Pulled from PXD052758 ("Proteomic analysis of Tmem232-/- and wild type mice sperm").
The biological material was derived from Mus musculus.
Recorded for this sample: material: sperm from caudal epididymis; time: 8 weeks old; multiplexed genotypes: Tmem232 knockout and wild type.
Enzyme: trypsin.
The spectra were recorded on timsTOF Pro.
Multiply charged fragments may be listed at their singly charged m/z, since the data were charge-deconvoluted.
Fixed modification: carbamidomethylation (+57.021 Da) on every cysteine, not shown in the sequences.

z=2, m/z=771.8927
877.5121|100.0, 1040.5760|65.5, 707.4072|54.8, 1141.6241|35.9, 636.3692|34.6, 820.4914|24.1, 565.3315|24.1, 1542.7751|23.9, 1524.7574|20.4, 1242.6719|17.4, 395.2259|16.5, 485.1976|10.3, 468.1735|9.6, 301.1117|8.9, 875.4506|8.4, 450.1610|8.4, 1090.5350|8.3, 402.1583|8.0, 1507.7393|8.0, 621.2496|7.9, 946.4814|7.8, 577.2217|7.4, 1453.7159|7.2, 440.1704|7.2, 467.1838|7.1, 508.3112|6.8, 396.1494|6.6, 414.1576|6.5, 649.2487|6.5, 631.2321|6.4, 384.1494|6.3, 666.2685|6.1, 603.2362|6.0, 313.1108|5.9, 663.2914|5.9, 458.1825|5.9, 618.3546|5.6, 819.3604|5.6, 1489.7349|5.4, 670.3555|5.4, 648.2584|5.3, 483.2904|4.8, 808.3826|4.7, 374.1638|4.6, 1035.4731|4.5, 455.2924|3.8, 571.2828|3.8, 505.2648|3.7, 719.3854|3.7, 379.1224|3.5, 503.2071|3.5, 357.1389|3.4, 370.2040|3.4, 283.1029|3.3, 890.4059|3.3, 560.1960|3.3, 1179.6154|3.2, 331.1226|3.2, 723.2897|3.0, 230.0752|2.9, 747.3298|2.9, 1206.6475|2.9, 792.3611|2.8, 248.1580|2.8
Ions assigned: 248.1580 y2, 395.2259 y3, 508.3112 y4, 565.3315 y5, 636.3692 y6, 707.4072 y7, 820.4914 y8, 877.5121 y9, 1040.5760 y10, 1141.6241 y11, 1242.6719 y12, 301.1117 b3, 402.1583 b4, 503.2071 b5, 666.2685 b6, 723.2897 b7, 1035.4731 b11, 618.3546 y6-H2O, 670.3555 y13-NH3++, 1453.7159 y14-H2O, 283.1029 b3-H2O, 384.1494 b4-H2O, 485.1976 b5-H2O, 648.2584 b6-H2O, 649.2487 b6-NH3, 819.3604 b8-NH3, 374.1638 a4, 1542.7751 prec, 230.0752 internal N[+0.9840]N, 313.1108 internal N[+0.9840]NT-H2O, 331.1226 internal N[+0.9840]NT
Top candidate: AN[+0.9840]NTTYGLAAGLFTK
Match confidence: leaning, 75%
Other contenders: ANN[+0.9840]TTYGLAAGLFTK (doubtful, 20%)
Same sequence; the site is what is uncertain.
Source protein: Aldehyde dehydrogenase 1A1 (Aldh1a1, P24549); Species: Mus musculus; Neutral mass: 1541.771 Da